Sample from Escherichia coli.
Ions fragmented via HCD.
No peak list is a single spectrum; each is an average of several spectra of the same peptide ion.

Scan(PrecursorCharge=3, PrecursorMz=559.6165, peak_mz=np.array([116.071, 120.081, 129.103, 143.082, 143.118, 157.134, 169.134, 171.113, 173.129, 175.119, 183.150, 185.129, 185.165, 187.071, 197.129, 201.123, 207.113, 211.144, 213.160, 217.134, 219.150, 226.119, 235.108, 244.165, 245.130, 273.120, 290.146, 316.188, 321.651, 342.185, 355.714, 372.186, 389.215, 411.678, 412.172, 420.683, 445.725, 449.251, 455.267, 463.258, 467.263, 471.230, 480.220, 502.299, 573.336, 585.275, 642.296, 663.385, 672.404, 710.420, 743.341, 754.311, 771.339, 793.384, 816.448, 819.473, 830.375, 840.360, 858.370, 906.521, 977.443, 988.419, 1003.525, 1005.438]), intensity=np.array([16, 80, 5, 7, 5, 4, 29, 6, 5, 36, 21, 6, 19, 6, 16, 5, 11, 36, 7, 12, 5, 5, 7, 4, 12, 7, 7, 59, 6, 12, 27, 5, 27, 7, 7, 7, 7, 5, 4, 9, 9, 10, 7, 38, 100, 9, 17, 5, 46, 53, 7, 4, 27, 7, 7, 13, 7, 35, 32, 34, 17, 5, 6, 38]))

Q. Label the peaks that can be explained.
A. {"y1 +R": 175.119, "y2 +D": 290.146, "y3 +V": 389.215, "y4 +L": 502.299, "y5 +A": 573.336, "y6 +V": 672.404, "y7 +F": 819.473, "b3 +RAN": 342.185, "b4 +E": 471.230, "b5 +N": 585.275, "b6 +G": 642.296, "b6^2": 321.651, "b7 +E": 771.339, "b8 +S": 858.370, "b9 +F": 1005.438, "y2-NH3": 273.120, "y3-NH3": 372.186, "b7-NH3": 754.311, "b8-H2O": 840.360, "b8-H2O^2": 420.683, "b9-NH3": 988.419, "a7": 743.341, "a8": 830.375, "a9": 977.443, "internal VA-CO": 143.118, "internal AL-CO": 157.134, "internal VA": 171.113, "internal AL": 185.129, "internal LV-CO": 185.165, "internal GE": 187.071, "internal SF-CO": 207.113, "internal LV": 213.160, "internal SF": 235.108, "immonium F": 120.081}

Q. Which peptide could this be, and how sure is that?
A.
#1 RANENGESFVALVDR (0.99)

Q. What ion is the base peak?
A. The signal at m/z 573.336 corresponds to y5, namely the last 5 residues (ALVDR), charge 1+.